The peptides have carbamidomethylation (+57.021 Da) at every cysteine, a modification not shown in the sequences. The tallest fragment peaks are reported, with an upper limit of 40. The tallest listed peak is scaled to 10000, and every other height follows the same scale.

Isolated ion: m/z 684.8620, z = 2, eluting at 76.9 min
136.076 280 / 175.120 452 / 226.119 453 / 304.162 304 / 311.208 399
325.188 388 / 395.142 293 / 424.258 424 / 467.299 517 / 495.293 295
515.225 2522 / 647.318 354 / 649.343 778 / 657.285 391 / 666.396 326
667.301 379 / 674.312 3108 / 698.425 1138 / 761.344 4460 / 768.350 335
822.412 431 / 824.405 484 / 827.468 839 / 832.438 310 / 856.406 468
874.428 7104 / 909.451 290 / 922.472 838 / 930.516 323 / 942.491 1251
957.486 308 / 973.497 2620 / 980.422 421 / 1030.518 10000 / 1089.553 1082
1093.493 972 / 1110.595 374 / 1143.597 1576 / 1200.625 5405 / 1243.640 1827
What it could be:
1. APGLGVLSPSGEER	very strong
Intensity explained: 70%; Cleavages seen: 10 of 13; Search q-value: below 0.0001; Organism: Homo sapiens; Precursor neutral mass: 1367.709 Da
Assigned peaks: {"y1": 175.120, "b3": 226.119, "y2": 304.162, "internal PGLG": 325.188, "internal PGLGV": 424.258, "a6": 467.299, "b6": 495.293, "y13 2+": 649.343, "y6-NH3": 657.285, "y6": 674.312, "y7": 761.344, "y8": 874.428, "y9": 973.497, "y10": 1030.518, "y11": 1143.597, "y12": 1200.625}

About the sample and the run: The study covers Homo sapiens and Toxoplasma gondii RH. Experimental condition: strain: RH AP2XII-1 mAID / AP2XI-2 mAID; material: infected human foreskin fibroblast cells; genotype: AP2XII-1 and AP2XI-2 conditional double knockdown (auxin-inducible degron); treatment: indole-3-acetic acid (AP2 depletion); time: 48 h; medium: DMEM with 10% fetal bovine serum. Proteolysis: trypsin. MS used: Q Exactive HF.